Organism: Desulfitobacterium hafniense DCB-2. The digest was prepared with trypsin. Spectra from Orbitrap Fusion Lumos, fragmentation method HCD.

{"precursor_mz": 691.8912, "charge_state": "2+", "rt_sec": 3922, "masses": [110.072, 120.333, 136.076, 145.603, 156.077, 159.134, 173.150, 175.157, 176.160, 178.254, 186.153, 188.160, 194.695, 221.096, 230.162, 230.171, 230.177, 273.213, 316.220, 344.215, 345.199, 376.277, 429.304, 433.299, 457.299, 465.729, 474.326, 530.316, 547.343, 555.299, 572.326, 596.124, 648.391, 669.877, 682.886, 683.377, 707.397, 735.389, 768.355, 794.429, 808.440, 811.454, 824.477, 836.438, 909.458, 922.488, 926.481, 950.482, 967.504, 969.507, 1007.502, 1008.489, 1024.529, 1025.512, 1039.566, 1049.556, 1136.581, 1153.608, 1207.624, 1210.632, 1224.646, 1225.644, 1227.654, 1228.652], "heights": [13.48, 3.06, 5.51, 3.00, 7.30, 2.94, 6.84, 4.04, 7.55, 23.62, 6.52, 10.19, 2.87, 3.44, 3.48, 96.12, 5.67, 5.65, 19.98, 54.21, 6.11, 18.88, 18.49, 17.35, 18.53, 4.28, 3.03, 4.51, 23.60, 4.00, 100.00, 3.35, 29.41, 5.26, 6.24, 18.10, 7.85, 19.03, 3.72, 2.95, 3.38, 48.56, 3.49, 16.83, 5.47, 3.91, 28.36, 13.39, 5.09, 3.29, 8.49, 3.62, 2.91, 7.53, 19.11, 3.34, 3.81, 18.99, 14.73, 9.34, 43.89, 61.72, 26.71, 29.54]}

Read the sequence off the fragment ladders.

The precursor at m/z 691.8912, charge 2+, has a neutral mass of 1381.768 Da.

y series, read from the C-terminus, beginning at water plus a proton (19.018):
y1 376.277: +357.259 = K(+229.16)
y2 433.299: +57.022 = G
y3 547.343: +114.044 = N
y4 648.391: +101.048 = T
y5 811.454: +163.063 = Y
y6 926.481: +115.027 = D
y7 1039.566: +113.085 = L/I
Remainder from the last y ion to MH+: 343.21 = N with the terminal +229.16

b series read N-terminus first; origin at a proton (1.007):
b1 344.215: +343.208 = N with the terminal +229.16
b2 457.299: +113.084 = L/I
b3 572.326: +115.027 = D
b4 735.389: +163.063 = Y
b5 836.438: +101.049 = T
b6 950.482: +114.044 = N
b7 1007.502: +57.020 = G
Gap between the last b ion and the whole peptide (MH+, less water): 357.26 = K(+229.16)

So the match is (+229.16)-NIDYTNGK(+229.16), and its mass works out to 1381.761 Da. The ladders do not distinguish L from I.

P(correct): 0.99
Fragment annotation:
376.277	y1
433.299	y2
547.343	y3
648.391	y4
811.454	y5
926.481	y6
1039.566	y7
344.215	b1
457.299	b2
572.326	b3
735.389	b4
836.438	b5
950.482	b6
1007.502	b7
530.316	y3-NH3
794.429	y5-NH3
909.458	y6-NH3
555.299	b3-NH3
316.220	a1
429.304	a2
707.397	a4
808.440	a5
922.488	a6
682.886	prec-H2O++
683.377	prec-NH3++
136.076	immonium Y
230.171	whole tag